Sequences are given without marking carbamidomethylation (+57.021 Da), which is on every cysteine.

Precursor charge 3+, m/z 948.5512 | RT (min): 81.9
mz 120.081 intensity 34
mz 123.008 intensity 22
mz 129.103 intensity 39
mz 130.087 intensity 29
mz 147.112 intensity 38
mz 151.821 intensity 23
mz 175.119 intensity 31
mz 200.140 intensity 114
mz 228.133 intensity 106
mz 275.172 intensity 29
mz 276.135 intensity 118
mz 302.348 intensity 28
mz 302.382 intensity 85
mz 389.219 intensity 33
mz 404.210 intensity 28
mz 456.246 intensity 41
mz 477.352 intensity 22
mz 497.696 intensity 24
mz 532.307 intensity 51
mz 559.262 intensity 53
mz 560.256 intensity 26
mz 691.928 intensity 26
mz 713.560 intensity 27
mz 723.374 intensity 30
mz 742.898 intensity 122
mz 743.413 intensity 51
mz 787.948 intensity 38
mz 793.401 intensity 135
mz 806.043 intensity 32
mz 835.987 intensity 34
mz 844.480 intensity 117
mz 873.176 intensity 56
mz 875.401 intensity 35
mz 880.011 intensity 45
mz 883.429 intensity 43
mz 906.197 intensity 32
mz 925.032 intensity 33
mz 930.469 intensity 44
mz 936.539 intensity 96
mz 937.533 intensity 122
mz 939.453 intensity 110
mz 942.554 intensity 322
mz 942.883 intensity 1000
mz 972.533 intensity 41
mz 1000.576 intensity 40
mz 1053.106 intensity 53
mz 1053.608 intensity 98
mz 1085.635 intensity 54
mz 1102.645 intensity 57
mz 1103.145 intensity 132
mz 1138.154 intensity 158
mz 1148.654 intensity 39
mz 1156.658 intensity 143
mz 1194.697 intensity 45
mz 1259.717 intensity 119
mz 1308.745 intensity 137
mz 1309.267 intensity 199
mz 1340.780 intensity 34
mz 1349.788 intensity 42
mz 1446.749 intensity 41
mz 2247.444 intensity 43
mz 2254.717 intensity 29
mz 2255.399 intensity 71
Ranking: {"QVVELAVKEHKAEILALQQALKEQK": "almost certain"}
PTMs: none | Theoretical neutral mass: 2842.6280 Da | Error: +1.3 ppm | Protein: Citron Rho-interacting kinase (CIT, O14578) | Organism: Homo sapiens | Observed mass: 2842.632 Da
Fragment matches: 942.883 precursor-NH3 3+, 942.554 precursor-H2O 3+, 1138.154 y20 2+, 1156.658 y10, 1308.745 y23 2+, 1103.145 y19 2+ isotope, 844.480 y7, 200.140 a2, 228.133 b2, 1053.608 y18 2+ isotope, 936.539 b17 2+, 1102.645 y19 2+, 1085.635 y9, 1053.106 y18 2+, 532.307 y4, 880.011 b16 2+, 1194.697 y21 2+, 1349.788 y24-NH3 2+, 456.246 b4, 972.533 y8, 1000.576 b18 2+, 129.103 y1-H2O, 787.948 b14 2+, 147.112 y1, 835.987 b15-NH3 2+, 1340.780 b24-NH3 2+, 275.172 y2, 130.087 y1-NH3, 404.210 y3, 691.928 y12 2+

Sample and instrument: The sample was taken from Homo sapiens. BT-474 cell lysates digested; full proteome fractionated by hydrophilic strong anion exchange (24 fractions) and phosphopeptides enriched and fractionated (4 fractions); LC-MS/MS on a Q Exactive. The sample: material: cultured breast cancer cells; fraction: 01. The proteins had been digested by trypsin. Precursors were fragmented using HCD.